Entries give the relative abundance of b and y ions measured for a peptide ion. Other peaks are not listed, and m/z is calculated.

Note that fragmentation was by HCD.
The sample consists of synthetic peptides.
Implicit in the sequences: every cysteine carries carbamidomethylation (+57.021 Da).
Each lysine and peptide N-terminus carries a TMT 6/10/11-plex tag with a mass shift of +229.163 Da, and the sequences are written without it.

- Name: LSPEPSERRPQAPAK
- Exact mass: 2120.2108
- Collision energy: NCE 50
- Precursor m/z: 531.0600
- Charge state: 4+
     ProductMz  intensity [%]     assignment
       272.686              5         y3(2+)
       343.254             47             b1
       376.276             26             y1
       384.910              1         y8(3+)
       430.286            100             b2
       447.313             25             y2
       489.286              3        y11(3+)
       498.811              2         y7(2+)
       527.339              1             b3
       544.366             32             y3
       615.403              8             y4
       656.382             20             b4
       689.886              1        b10(2+)
       733.425              2        y11(2+)
       840.514              7             y6
       969.509              1             b7

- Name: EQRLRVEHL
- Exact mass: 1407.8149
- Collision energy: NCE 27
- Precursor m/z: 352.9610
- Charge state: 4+
     ProductMz  intensity [%]     assignment
       132.102             22             y1
       269.161              2             y2
       304.857              5         b5(3+)
       308.191              1         y7(3+)
       322.190              4         b3(2+)
       337.880              3         b6(3+)
       350.877             25         y8(3+)
       359.213             35             b1
       378.732              2         b4(2+)
       380.894             88         b7(3+)
       383.732              4         y6(2+)
       426.581            100         b8(3+)
       456.782              3         b5(2+)
       487.271              1             b2
       570.838             25         b7(2+)

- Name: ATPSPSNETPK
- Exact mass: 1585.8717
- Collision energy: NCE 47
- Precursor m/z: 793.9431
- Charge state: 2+
     ProductMz  intensity [%]     assignment
       301.207             92             b1
       376.276             31             y1
       402.255             53             b2
       473.328            100             y2
       574.376             11             y3
       586.340             17             b4
       703.419              5             y4
       770.425              4             b6
       817.462              3             y5
       884.468              5             b7
       904.494              3             y6
      1001.547              4             y7
      1013.510              4             b8
      1185.631              2             y9

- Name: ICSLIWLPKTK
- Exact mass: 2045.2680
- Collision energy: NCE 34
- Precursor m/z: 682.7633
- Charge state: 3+
     ProductMz  intensity [%]     assignment
       343.254             17             b1
       376.276             11             y1
       466.321            100         y4(2+)
       477.323              8             y2
       503.285              5             b2
       522.863             26         y5(2+)
       590.317              8             b3
       615.902             20         y6(2+)
       672.444             14         y7(2+)
       703.401             24             b4
       728.986              4         y8(2+)
       772.502              6         y9(2+)
       785.483              7         b9(2+)
       816.485             44             b5
       834.581              4             y3
       836.007              4        b10(2+)
       852.518             19        y10(2+)
       931.634             50             y4
      1002.564             17             b6
      1044.718              6             y5
      1115.648             12             b7
      1230.797              4             y6

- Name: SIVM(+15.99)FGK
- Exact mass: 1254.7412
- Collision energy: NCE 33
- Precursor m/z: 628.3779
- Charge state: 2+
     ProductMz  intensity [%]     assignment
       317.202             76             b1
       376.276             26             y1
       430.286            100             b2
       433.297             63             y2
       529.355             95             b3
       580.366             62             y3
       676.390             19             b4
       727.401             30             y4
       823.459             11             b5
       826.469             21             y5
       939.553             13             y6

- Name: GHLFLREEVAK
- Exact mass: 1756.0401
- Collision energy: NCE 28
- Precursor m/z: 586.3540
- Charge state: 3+
     ProductMz  intensity [%]     assignment
       269.171             22         b3(2+)
       287.192             26             b1
       342.705             31         b4(2+)
       376.276             82             y1
       399.247              9         b5(2+)
       424.251             79             b2
       447.313            100             y2
       477.298             28         b6(2+)
       480.787              8         y6(2+)
       537.335             73             b3
       541.819             15         b7(2+)
       546.381             71             y3
       606.340             42         b8(2+)
       610.864             18         y8(2+)
       655.875             10         b9(2+)
       667.406             19         y9(2+)
       675.424             33             y4
       684.403             48             b4
       691.393             12        b10(2+)
       735.935             24        y10(2+)
       797.487             22             b5
       804.466             56             y5

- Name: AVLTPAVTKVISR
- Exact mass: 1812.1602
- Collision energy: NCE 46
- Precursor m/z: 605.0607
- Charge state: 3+
     ProductMz  intensity [%]     assignment
       175.119             51             y1
       262.151             12             y2
       301.207             93             b1
       375.235              8             y3
       400.276            100             b2
       416.284              2         y5(2+)
       466.808              4         y6(2+)
       474.303             10             y4
       513.360             76             b3
       516.342              4         y7(2+)
       551.861              2         y8(2+)
       600.387             34         y9(2+)
       614.407             71             b4
       650.911              8        y10(2+)
       670.439             10         b9(2+)
       707.453              5        y11(2+)
       711.460              2             b5
       719.974              4        b10(2+)
       756.987              3        y12(2+)
       776.516              4        b11(2+)
       782.497             23             b6
       820.032              2        b12(2+)
       831.561              5             y5
       881.566              9             b7
       932.609             15             y6
       982.613              5             b8
      1031.677              9             y7
      1102.715             10             y8
      1199.767             57             y9
      1300.815             12            y10
      1413.899              6            y11

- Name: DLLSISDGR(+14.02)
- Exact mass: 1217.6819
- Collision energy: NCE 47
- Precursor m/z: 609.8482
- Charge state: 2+
     ProductMz  intensity [%]     assignment
       189.135             21             y1
       246.156            100             y2
       345.197             61             b1
       361.183              3             y3
       448.215              2             y4
       458.281             22             b2
       561.299              1             y5
       571.365             12             b3
       648.331              2             y6
       658.397             10             b4
       761.415              1             y7
       874.499              3             y8

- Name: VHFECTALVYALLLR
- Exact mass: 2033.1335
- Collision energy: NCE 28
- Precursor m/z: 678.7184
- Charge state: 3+
     ProductMz  intensity [%]     assignment
       175.119             11             y1
       233.652              3         b2(2+)
       288.203              5             y2
       307.187              8         b3(2+)
       329.239              5             b1
       371.708             39         b4(2+)
       374.739              2         y6(2+)
       401.287              8             y3
       424.274              2         y7(2+)
       451.723             27         b5(2+)
       466.298             26             b2
       502.247             34         b6(2+)
       514.371             15             y4
       537.766             78         b7(2+)
       585.408             32             y5
       594.308             39         b8(2+)
       613.366             10             b3
       643.842             12         b9(2+)
       725.374              3        b10(2+)
       742.409             19             b4
       748.472            100             y6
       760.892              3        b11(2+)
       847.540             72             y7
       902.439              4             b5
       930.518              1        b14(2+)
       960.624             48             y8
      1003.487              3             b6
      1031.661             23             y9
      1074.524             13             b7
      1132.709             12            y10
      1187.608              8             b8
      1286.677              3             b9
      1292.740              9            y11
      1421.782              1            y12

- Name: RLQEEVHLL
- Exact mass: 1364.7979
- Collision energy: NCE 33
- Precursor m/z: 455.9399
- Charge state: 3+
     ProductMz  intensity [%]     assignment
       132.102              3             y1
       245.186             11             y2
       378.732              3         b4(2+)
       382.245              1             y3
       443.253             60         b5(2+)
       492.787            100         b6(2+)
       499.355              1             b2
       561.317             76         b7(2+)
       617.859              2         b8(2+)
       885.499             12             b5
       984.568             18             b6